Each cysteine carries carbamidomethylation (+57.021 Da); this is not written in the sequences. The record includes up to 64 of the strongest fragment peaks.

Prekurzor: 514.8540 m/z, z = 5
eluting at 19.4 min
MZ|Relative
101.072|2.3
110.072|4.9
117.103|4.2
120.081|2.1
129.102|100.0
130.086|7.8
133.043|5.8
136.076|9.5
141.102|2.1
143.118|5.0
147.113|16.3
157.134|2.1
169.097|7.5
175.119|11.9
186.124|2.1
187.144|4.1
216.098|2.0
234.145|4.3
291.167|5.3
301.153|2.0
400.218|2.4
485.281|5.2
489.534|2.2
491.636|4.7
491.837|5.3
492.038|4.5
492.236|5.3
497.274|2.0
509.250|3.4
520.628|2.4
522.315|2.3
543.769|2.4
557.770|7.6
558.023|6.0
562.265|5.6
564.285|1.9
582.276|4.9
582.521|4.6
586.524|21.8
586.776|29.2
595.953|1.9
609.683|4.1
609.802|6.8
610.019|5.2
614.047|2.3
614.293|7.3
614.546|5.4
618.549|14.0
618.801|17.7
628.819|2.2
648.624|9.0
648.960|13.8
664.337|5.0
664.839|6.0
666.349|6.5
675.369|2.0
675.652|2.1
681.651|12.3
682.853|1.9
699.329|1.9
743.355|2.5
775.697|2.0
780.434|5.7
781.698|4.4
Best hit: VKDGKVCVSAERENRYDCLGSK
Estimated probability: 0.99
Modified residues: only the fixed ones
Precursor error: -1.6 ppm
From protein: Outer dense fiber protein 1 (ODF1, Q14990)
Taxon: Homo sapiens
Peak identities:
| m/z | ion |
|---|---|
| 129.102 | y1-H2O+ |
| 130.086 | y1-NH3+ |
| 133.043 | imm(C(cam)) |
| 136.076 | imm(Y) |
| 147.113 | y1+ |
| 234.145 | y2+ |
| 291.167 | y3+ |
| 400.218 | b4+ |
| 562.265 | y14+++ |
| 564.285 | y5+ |
| 648.624 | y16+++ |
| 648.960 | y16+++ 13C |
| 681.651 | y17+++ |
| 699.329 | y11++ |
| 743.355 | y19+++ |
| 781.698 | y20+++ |

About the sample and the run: Sample species: Homo sapiens. The sample: material: ejaculated spermatozoa. Proteins were subjected to digestion with trypsin. Fragmentation was done with HCD.